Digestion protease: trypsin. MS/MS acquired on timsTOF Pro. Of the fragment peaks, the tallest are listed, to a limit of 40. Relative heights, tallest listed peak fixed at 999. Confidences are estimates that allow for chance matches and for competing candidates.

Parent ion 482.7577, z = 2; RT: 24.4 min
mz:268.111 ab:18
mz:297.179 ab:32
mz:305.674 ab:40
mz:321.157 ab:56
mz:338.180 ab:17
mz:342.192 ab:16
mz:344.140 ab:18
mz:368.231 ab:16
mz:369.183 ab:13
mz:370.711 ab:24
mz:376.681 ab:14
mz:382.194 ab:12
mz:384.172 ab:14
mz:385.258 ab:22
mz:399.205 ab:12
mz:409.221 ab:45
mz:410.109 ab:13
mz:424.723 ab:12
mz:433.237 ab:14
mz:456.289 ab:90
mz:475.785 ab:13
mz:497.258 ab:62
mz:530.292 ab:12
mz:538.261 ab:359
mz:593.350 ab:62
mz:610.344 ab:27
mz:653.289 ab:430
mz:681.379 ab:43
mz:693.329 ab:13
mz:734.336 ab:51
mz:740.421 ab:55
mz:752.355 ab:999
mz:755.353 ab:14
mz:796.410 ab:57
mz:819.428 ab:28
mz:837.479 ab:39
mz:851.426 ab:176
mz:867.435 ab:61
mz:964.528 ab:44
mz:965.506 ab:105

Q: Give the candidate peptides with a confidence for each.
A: IVVDEAYR (very high, 99%)

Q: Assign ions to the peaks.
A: 338.180 = y2; 409.221 = y3; 538.261 = y4; 653.289 = y5; 752.355 = y6; 376.681 = y6^2+; 851.426 = y7; 321.157 = y2-NH3